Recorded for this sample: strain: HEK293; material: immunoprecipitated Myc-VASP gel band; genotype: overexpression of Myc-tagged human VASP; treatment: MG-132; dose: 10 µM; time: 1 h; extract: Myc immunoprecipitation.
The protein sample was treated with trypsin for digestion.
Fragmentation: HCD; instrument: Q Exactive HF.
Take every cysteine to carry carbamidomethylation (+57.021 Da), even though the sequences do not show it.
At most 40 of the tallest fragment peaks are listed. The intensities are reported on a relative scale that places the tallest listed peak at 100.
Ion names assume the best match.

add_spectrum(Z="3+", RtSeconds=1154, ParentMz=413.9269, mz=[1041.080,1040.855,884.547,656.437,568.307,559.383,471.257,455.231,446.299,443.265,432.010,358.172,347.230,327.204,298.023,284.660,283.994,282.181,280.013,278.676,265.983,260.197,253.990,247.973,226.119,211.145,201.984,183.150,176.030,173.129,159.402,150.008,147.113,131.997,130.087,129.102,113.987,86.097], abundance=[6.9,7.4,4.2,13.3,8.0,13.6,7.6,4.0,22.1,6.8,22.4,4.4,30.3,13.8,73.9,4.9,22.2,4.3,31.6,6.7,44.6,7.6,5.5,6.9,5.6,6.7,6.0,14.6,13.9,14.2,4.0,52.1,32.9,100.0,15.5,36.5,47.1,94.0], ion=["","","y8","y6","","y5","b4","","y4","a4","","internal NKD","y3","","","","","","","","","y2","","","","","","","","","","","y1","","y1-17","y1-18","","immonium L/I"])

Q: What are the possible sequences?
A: INKDLPLVSIK
Confidence: very high

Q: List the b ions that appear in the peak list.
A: b4.

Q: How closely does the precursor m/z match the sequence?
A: The calculated m/z comes out at 413.9272, for an error of -0.8 ppm.

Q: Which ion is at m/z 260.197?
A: m/z 260.197, ion y2, the last 2 residues (IK), charge 1+.

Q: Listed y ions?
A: y1, y2, y3, y4, y5, y6 and y8.